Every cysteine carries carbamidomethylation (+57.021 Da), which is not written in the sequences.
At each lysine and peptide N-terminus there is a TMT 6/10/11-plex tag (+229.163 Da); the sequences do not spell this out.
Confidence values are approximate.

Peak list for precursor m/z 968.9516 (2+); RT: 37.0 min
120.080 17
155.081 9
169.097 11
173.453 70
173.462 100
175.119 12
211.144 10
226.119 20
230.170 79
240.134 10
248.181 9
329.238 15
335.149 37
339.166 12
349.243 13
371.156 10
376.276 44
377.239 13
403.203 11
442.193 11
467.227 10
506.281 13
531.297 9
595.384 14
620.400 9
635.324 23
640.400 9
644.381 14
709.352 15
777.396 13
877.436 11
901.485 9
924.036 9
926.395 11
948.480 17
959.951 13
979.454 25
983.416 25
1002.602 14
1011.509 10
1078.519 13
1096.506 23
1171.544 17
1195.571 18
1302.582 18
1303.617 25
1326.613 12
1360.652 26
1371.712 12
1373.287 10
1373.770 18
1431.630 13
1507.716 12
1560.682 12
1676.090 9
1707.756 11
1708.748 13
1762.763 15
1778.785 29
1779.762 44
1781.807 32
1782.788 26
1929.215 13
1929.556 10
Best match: FEEMCGLVMGMFTR
Certainty: 99%
Close rivals: none close
Mods: only the fixed ones; Chemical formula: C81[13C]4H134N19[15N]O23S4; Calculated mass: 1935.8918 Da; Precursor error: -1.6 ppm; Explained intensity: 27%; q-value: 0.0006; Protein: Protein O-GlcNAcase (OGA, O60502); Location: 614-627; Protein's organism: Homo sapiens
Annotated peaks:
mz,ion
120.080,imm. F
175.119,y1
230.170,cleaved tag
349.243,a1
377.239,b1
506.281,b2
635.324,b3
926.395,b5
959.951,p-H2O++
983.416,b6
1011.509,y9
1096.506,b7
1171.544,y10
1195.571,b8
1302.582,y11
1326.613,b9
1431.630,y12

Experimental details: Species: Homo sapiens. Experimental condition: material: sperm from semen; clinical group: normal. Proteolysis was carried out with trypsin. The spectra come from Orbitrap Fusion, and fragmentation was by HCD.